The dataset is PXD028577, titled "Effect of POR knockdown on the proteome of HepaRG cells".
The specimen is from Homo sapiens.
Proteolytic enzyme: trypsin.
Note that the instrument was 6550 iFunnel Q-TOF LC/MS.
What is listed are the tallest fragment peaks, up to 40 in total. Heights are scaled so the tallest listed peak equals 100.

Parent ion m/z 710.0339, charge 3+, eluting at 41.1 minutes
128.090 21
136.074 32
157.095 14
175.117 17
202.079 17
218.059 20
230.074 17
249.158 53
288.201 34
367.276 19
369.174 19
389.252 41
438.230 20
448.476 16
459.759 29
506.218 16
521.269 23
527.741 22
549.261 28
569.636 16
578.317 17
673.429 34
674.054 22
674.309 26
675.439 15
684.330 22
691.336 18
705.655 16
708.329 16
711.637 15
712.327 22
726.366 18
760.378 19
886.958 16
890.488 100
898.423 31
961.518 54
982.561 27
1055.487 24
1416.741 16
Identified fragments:
  890.49 y7
  961.52 y8
  249.16 a2
  389.25 y3
  673.43 y5
  288.20 y2
  136.07 imm(Y)
  549.26 b5
  521.27 a5
  684.33 a6
  712.33 b6
  218.06 int. GC(cam)
  202.08 int. SN
  230.07 int. ND
  175.12 y1
  506.22 int. YLND
  1416.74 y12
Peptide call: LYSNAYLNDLAGC(cam)IK(carb)TLR (tentative)
Precursor neutral mass: 2127.080 Da